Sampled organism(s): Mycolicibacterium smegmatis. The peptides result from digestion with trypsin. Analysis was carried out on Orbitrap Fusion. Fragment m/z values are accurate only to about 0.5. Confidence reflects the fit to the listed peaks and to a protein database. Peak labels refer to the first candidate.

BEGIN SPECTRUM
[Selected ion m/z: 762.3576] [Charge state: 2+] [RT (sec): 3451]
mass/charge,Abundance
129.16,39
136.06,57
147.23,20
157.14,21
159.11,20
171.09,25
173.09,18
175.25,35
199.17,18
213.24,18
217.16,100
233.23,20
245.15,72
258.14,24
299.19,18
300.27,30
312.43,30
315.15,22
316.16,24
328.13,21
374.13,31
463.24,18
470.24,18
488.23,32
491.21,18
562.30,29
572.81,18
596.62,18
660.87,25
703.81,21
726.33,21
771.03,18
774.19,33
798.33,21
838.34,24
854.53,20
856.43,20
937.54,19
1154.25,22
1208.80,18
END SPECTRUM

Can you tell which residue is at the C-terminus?
Lysine, i.e. K.

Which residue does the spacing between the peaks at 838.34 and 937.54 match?
The residue matching the gap of 99.20 is valine (V), residue mass 99.07.

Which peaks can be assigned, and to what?
147.23 is y1; 491.21 is y5; 562.30 is y6; 838.34 is y8; 937.54 is y9; 245.15 is b2; 316.16 is b3; 488.23 is b5; 129.16 is y1-H2O; 315.15 is y3-H2O; 299.19 is b3-NH3; 470.24 is b5-H2O; 217.16 is a2

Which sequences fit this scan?
MLAGDVVEM[Oxidation]ATGEGK (confidence 99%)

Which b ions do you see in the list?
b2, b3 and b5.

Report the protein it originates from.
Protein translocase subunit SecA 2 (secA2, A0QYG9), residues 101 to 115.

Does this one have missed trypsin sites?
The peptide contains none.